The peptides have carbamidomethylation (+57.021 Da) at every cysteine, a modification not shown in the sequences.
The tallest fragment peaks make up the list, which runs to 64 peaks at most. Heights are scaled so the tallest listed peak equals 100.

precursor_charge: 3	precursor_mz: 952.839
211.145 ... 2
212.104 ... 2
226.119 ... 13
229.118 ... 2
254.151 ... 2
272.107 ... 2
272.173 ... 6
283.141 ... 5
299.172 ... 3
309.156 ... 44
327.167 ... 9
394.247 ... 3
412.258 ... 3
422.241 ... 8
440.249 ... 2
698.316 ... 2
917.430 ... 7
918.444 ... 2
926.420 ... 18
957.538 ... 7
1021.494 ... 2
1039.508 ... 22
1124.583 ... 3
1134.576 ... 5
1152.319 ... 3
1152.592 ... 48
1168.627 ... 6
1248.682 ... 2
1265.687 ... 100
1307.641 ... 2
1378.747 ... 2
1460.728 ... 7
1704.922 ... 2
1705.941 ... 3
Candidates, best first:
#1 HSVADSTLDILPAGTIPPNPAELLTSAR, probability 90%
Modified residues: none
Molecular formula: C125H206N34O42
Observed mass: 2855.495 Da
Residues whose order the peaks leave open: H1-T7, L8-D9, P12-T15, P18-N19, P20-R28
Explained peaks: 957.54 -> y9 | 1168.63 -> y11 | 1265.69 -> y12 | 1378.75 -> y13 | 1704.92 -> y17 | 698.32 -> b7 | 926.42 -> b9 | 1039.51 -> b10 | 1152.59 -> b11 | 1248.68 -> y12-NH3 | 1021.49 -> b10-H2O | 1134.58 -> b11-H2O | 1460.73 -> b15-H2O | 211.15 -> internal LP | 212.10 -> internal PN | 226.12 -> internal PAG | 229.12 -> internal LD | 283.14 -> internal NPA | 309.16 -> internal PPN | 327.17 -> internal PAGT | 422.24 -> internal IPPN | 440.25 -> internal PAGTI

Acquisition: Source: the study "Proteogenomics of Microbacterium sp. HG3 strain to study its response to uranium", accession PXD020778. In terms of species, the sample is from Microbacterium sp. Sample conditions: strain: HG3. Digestion: trypsin. Data were collected on Q Exactive HF.